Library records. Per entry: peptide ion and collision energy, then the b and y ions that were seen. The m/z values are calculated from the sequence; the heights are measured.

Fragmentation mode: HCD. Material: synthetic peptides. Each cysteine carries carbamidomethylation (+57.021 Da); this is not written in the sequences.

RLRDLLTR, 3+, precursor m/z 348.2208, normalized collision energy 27
175.119 20 y1
271.164 100 b4^2+
276.167 25 y2
327.706 10 b5^2+
384.248 15 b6^2+
389.251 25 y3
443.777 10 y7^2+
502.335 55 y4

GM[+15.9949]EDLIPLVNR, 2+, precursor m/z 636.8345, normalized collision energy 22
205.064 11 b2
289.162 8 y2
334.107 6 b3
388.230 3 y3
449.134 6 b4
501.314 1 y4
562.218 15 b5
598.367 100 y5
675.302 31 b6
711.451 13 y6
824.535 4 y7
939.562 4 y8
984.507 2 b9
1068.605 7 y9

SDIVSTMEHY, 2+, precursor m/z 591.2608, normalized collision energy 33
182.081 100 y1
203.066 19 b2
316.150 34 b3
319.140 41 y2
415.219 3 b4
448.183 10 y3
579.223 9 y4
680.271 12 y5
767.303 56 y6
866.371 40 y7
979.455 7 y8

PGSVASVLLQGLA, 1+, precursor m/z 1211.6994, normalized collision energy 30
155.081 15 b2
242.114 21 b3
341.182 52 b4
412.219 100 b5
499.251 59 b6
598.320 81 b7
711.404 95 b8
824.488 48 b9
952.546 43 b10
1009.568 24 b11
1122.652 23 b12

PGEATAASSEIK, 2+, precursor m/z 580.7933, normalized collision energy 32
147.113 31 y1
155.081 77 b2
260.197 37 y2
284.124 87 b3
355.161 55 b4
389.239 6 y3
456.209 11 b5
476.271 18 y4
527.246 10 b6
563.304 36 y5
598.283 9 b7
634.341 48 y6
685.315 4 b8
705.378 54 y7
772.347 3 b9
806.425 69 y8
877.463 60 y9
901.390 14 b10
1006.505 32 y10
1014.474 3 b11
1063.527 100 y11

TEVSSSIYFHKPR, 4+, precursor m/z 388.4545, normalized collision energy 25
175.119 4 y1
231.098 27 b2
269.166 35 y4^2+
272.172 14 y2
283.157 3 y6^3+
320.852 3 y7^3+
330.166 11 b3
342.701 25 y5^2+
349.863 2 y8^3+
400.267 17 y3
417.198 6 b4
424.232 100 y6^2+
480.774 38 y7^2+
504.230 1 b5
524.290 24 y8^2+
537.326 30 y4
567.806 9 y9^2+
591.262 3 b6
611.322 9 y10^2+
684.394 12 y5
847.457 6 y6

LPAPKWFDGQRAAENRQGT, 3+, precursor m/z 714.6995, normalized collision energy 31
120.066 4 y1
211.144 48 b2
282.181 25 b3
379.234 1 b4
507.329 3 b5
575.290 10 y5
594.297 95 y11^2+
648.846 3 b11^2+
651.811 8 y12^2+
693.408 3 b6
704.332 3 y6
725.345 27 y13^2+
775.369 3 y7
784.404 3 b14^2+
818.385 63 y14^2+
846.406 5 y8
882.432 18 y15^2+
919.476 1 b16^2+
930.959 100 y16^2+
955.504 13 b8
966.477 53 y17^2+
1015.004 19 y18^2+
1187.588 4 y11